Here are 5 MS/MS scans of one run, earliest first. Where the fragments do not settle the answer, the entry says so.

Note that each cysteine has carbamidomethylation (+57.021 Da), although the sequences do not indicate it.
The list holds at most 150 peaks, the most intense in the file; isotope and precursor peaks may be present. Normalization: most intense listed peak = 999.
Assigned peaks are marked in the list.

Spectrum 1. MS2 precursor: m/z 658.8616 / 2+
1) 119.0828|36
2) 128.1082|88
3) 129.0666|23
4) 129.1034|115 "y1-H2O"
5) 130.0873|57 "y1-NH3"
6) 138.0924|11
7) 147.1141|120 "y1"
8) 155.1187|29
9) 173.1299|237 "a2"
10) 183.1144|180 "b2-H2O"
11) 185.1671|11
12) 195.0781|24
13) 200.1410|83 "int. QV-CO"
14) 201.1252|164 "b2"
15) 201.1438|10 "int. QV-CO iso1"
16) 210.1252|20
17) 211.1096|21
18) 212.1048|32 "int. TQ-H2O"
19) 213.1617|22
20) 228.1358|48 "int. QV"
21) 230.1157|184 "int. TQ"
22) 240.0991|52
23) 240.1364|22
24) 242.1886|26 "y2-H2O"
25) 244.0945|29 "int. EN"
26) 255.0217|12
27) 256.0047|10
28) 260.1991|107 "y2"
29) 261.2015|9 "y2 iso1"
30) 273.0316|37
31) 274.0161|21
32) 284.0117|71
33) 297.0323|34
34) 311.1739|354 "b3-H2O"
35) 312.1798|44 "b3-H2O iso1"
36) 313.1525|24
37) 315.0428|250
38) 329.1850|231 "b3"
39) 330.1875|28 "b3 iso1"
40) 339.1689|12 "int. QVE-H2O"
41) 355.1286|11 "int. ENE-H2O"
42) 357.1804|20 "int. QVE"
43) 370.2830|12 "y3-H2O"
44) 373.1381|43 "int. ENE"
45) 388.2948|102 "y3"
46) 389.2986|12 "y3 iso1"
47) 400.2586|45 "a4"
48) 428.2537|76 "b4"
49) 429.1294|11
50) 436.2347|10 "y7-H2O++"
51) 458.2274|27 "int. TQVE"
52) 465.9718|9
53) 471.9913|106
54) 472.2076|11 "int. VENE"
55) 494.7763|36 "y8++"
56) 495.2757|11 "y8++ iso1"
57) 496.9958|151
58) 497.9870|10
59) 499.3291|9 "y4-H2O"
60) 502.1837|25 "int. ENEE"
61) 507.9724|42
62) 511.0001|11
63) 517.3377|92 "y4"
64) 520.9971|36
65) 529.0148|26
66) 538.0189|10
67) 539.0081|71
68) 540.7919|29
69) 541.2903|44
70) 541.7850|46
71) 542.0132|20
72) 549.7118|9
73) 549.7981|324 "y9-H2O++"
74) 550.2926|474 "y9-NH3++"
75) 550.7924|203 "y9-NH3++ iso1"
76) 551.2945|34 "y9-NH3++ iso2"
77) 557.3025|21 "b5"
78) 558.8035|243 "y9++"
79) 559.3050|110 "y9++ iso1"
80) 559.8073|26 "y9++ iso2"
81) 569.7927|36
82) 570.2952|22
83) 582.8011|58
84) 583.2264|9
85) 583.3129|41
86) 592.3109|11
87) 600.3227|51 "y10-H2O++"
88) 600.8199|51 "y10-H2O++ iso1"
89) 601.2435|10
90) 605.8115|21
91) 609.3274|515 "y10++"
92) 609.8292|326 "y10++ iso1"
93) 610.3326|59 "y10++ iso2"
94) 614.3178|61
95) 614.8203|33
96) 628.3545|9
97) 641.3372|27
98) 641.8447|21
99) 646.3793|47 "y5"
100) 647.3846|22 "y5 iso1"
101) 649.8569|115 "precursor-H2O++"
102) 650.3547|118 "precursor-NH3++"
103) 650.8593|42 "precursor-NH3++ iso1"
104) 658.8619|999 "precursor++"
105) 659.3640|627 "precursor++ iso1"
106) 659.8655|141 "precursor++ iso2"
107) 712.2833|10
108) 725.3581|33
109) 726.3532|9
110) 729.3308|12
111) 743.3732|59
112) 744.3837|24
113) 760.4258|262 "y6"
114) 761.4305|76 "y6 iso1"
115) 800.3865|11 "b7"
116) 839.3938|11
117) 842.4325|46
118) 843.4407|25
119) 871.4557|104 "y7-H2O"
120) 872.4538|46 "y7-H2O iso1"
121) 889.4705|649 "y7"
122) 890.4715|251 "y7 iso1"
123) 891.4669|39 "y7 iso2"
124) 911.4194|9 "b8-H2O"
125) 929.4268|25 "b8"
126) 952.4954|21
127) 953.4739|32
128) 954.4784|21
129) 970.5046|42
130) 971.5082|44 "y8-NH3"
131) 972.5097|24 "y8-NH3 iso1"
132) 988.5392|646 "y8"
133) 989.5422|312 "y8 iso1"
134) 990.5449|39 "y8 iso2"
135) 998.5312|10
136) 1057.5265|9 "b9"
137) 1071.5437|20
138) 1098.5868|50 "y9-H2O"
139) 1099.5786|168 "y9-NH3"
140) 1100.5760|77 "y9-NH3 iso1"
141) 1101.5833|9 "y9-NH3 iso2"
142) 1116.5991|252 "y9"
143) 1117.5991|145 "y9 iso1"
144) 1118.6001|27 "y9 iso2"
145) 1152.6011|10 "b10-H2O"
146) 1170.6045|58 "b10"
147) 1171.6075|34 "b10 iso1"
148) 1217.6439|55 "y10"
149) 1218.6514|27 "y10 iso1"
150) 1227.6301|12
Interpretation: VTQVENEEKLK
Match probability: 99%

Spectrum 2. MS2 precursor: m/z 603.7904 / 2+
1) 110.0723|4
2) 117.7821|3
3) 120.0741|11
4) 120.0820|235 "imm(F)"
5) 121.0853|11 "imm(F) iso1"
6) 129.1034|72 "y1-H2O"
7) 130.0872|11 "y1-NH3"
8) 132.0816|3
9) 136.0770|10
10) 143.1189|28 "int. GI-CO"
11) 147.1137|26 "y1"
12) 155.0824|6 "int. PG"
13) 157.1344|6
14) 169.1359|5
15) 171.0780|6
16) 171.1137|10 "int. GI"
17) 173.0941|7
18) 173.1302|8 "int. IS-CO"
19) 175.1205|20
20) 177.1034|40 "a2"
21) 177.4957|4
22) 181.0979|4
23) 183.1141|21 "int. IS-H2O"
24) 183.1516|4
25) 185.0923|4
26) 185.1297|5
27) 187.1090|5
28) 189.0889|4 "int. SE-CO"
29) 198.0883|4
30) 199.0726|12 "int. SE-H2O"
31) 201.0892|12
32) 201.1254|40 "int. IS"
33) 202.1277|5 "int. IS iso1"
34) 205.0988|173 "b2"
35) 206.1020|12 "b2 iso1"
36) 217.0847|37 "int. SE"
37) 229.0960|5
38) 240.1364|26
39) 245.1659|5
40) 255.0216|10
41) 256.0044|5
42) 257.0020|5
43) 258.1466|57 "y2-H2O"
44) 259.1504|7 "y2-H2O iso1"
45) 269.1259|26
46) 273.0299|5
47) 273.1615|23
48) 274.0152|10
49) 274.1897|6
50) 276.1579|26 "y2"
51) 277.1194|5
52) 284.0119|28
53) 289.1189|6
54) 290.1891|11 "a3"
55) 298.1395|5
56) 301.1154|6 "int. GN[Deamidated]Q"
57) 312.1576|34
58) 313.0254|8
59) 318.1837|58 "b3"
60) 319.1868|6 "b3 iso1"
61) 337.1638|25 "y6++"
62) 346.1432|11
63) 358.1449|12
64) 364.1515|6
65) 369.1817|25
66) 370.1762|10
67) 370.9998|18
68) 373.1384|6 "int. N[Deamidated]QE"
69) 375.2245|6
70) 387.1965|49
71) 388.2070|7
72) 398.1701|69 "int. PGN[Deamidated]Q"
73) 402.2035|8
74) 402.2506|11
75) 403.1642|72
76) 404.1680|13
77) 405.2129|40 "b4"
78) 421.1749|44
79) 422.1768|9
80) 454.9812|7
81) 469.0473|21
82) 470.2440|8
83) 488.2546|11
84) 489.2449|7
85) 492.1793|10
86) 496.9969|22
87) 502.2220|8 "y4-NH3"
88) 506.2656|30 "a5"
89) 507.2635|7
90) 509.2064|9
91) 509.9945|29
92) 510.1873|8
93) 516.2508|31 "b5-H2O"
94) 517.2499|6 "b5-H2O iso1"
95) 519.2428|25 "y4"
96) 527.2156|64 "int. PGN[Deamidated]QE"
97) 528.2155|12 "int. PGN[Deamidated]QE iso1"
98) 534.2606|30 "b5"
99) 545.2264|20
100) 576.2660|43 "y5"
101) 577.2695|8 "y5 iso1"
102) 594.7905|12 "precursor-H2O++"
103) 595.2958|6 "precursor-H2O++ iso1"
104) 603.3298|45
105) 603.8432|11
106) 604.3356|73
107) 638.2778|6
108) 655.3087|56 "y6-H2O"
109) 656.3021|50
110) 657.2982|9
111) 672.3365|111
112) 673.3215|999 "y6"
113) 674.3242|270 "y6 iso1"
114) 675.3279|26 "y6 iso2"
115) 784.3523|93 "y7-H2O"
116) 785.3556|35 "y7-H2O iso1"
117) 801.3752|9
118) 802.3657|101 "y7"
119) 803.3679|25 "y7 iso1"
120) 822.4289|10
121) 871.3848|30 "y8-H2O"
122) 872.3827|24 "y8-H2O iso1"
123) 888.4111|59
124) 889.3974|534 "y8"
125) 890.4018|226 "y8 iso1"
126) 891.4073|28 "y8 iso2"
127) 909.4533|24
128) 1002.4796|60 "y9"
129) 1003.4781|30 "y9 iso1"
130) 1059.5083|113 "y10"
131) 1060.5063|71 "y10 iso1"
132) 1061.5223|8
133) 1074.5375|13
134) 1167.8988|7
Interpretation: FGISEPGN[Deamidated]QEK
Match probability: 60%
Other possibilities: FGISEPGNQ[Deamidated]EK (40%)
Same sequence; the site is what is uncertain.

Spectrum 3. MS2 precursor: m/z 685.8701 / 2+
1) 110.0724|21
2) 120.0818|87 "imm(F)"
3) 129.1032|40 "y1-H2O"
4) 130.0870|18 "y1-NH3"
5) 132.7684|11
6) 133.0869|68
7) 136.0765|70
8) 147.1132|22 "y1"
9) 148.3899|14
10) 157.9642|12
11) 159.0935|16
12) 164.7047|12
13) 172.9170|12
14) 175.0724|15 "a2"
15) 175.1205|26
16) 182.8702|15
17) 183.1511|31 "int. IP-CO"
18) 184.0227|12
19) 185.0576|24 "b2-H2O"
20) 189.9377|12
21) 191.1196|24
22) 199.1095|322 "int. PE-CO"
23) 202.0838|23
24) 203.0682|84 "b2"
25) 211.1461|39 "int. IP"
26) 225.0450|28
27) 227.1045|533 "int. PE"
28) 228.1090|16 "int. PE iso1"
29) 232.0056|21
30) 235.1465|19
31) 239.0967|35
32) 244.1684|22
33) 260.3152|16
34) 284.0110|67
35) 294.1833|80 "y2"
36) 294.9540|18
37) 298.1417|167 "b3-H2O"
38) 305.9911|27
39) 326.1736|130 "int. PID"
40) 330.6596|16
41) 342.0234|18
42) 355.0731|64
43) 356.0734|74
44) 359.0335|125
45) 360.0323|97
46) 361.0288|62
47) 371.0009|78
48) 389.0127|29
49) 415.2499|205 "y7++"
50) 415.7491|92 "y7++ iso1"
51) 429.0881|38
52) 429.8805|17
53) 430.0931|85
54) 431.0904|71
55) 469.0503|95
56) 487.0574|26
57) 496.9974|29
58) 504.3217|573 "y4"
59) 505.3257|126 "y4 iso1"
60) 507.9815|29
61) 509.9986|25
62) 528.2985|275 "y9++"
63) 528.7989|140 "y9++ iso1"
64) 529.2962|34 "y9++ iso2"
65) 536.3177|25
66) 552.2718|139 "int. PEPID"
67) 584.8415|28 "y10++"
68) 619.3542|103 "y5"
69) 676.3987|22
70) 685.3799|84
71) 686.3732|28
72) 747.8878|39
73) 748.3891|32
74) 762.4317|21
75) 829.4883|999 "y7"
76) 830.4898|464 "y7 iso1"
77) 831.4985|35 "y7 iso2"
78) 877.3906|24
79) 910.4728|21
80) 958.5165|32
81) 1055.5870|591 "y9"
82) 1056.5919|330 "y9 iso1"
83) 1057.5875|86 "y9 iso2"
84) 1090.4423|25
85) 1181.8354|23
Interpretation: N[Deamidated]SIPEPIDPLFK
Match probability: 99%

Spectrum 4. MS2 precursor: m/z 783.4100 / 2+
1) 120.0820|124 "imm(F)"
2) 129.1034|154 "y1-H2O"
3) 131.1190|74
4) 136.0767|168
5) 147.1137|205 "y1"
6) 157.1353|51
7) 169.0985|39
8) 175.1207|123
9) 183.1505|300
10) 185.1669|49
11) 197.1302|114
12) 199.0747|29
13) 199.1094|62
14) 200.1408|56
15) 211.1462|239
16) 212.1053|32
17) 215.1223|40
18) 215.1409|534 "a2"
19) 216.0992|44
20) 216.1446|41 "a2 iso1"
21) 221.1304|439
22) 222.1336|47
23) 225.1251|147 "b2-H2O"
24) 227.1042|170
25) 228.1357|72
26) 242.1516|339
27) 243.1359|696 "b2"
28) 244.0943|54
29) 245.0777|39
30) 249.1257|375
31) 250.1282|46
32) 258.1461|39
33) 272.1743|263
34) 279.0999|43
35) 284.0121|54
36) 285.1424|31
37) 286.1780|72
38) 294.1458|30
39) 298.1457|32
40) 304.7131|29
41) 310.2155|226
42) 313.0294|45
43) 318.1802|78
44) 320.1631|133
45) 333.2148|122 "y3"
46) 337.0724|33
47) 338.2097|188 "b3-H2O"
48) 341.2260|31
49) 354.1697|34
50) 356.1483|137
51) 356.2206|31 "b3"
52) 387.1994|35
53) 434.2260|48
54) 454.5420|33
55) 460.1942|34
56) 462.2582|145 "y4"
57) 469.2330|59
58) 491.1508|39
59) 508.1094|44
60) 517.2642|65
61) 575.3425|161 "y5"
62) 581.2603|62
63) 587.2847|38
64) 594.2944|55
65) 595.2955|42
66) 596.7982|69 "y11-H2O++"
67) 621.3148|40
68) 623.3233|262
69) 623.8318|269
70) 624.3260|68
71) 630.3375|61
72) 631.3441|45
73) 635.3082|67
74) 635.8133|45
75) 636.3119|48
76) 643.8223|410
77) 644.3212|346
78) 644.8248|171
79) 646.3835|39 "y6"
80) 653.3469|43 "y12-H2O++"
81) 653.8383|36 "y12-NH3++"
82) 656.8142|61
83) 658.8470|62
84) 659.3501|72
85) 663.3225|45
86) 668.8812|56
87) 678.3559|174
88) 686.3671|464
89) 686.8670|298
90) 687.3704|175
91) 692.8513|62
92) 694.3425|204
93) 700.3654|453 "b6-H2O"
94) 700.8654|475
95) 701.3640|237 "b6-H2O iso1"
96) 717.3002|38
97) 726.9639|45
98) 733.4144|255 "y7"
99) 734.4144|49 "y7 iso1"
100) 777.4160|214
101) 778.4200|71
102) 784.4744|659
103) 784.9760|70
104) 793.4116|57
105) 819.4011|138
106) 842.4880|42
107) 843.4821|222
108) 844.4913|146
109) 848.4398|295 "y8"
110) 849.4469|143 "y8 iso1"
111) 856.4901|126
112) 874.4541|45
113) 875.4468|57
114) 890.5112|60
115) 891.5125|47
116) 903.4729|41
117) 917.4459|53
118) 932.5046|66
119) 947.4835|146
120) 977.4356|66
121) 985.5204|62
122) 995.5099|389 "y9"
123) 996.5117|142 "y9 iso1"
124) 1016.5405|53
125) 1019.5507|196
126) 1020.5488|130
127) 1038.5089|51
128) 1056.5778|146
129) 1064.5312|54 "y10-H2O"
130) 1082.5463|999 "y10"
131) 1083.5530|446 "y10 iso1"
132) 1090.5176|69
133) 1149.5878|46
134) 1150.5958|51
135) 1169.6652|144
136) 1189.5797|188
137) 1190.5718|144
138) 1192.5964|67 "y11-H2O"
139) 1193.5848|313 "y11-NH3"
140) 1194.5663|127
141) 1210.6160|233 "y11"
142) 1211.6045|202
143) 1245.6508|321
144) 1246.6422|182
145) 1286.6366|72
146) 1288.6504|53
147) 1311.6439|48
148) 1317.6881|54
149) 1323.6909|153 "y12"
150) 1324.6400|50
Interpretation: ELLQSFDSALQ[Deamidated]SVK
Match probability: 99%

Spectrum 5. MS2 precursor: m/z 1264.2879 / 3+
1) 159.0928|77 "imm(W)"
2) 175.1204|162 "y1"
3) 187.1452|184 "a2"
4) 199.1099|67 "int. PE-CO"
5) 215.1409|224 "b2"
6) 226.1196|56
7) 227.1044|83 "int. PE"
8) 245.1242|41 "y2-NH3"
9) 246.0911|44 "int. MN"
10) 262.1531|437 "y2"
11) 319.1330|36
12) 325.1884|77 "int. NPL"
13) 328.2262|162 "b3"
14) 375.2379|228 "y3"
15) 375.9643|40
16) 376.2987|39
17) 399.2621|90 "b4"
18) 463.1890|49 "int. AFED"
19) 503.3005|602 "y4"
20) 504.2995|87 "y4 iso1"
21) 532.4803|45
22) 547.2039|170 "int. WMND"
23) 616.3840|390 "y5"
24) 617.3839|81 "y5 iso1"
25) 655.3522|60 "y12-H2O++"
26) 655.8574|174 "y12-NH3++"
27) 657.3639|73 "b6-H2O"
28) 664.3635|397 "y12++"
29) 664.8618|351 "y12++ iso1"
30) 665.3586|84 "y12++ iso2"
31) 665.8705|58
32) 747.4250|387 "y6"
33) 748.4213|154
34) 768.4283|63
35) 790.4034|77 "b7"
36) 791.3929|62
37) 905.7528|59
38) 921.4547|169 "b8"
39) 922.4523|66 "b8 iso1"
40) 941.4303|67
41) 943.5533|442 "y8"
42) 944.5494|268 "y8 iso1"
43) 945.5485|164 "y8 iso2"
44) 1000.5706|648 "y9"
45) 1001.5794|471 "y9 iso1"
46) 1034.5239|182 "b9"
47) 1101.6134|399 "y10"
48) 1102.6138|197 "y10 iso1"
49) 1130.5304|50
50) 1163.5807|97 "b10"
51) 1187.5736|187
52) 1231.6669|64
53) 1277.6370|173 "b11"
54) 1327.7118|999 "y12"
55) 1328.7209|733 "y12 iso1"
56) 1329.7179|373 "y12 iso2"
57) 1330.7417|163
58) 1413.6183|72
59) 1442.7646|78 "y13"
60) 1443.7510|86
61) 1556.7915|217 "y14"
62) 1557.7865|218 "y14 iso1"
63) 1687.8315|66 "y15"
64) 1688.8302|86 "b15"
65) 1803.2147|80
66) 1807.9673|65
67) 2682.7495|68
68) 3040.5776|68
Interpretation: TLLAFEDMLENPLNSTQWMNDPETGPVMLQISR
Match probability: 99%

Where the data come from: Biological source: Homo sapiens. The protein sample was treated with trypsin for digestion. MS2 fragmentation method: HCD.